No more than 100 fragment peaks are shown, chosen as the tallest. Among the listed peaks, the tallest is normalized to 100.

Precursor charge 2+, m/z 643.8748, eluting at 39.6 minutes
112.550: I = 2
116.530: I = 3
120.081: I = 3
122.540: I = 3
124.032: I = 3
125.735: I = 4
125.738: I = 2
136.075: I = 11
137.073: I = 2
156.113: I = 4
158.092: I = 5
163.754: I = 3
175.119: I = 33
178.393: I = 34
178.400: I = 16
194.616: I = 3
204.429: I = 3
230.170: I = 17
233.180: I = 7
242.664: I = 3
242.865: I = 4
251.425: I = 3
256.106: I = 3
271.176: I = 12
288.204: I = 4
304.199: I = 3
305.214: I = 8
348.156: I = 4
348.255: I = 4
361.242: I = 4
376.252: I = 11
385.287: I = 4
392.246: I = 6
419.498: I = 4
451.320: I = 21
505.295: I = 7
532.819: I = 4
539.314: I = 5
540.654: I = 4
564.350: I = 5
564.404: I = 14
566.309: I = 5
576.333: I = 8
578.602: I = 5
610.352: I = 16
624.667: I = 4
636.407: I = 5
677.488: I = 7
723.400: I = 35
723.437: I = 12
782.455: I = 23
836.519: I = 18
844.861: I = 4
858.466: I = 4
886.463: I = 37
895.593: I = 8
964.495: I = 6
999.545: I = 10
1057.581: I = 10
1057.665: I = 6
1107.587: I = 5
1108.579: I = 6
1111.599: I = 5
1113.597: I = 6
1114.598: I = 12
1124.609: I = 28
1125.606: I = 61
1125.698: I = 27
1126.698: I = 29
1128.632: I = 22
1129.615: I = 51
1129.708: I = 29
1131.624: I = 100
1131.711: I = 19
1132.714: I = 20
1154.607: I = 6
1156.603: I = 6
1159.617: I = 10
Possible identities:
  (+304.21)-AEAFYILR [99%]
Elemental formula: C55[13C]7H96N12[15N]2O15
Calculated mass: 1285.7355 Da
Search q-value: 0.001
Source protein: Actin-related protein 2/3 complex subunit 4 (ARC19, P33204)
Residues: 99-106
Protein's organism: Saccharomyces cerevisiae
Measured neutral mass: 1285.735 Da
Marked peaks: [(120.08, "imm F"), (136.08, "imm Y"), (158.09, "y1-NH3"), (175.12, "y1"), (271.18, "y2-NH3"), (288.20, "y2"), (305.21, "intact tag"), (348.16, "int EAF"), (348.26, "a1"), (376.25, "b1"), (505.30, "b2"), (564.35, "y4"), (576.33, "b3"), (723.40, "b4"), (782.46, "y6"), (858.47, "a5"), (886.46, "b5"), (999.55, "b6")]

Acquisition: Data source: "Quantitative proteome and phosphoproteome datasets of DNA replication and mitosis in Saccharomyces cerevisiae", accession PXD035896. Organism: Saccharomyces cerevisiae. The study profiles proteome and phosphoproteome changes during S-phase progression and mitotic arrest in budding yeast. Triplicate cultures were synchronized in G1 with alpha factor and released into fresh medium (harvested at 30 and 40 min, early and late S-phase) or into nocodazole (harvested at 90 min, mitotic arrest). Samples were multiplexed with TMT isobaric tags. Experimental condition: strain: W303; material: cells; genotype: wild type; medium: YEPD (yeast extract, peptone, glucose); method: TMT isobaric labelling. Proteins were cut into peptides with trypsin. Fragmentation type: HCD.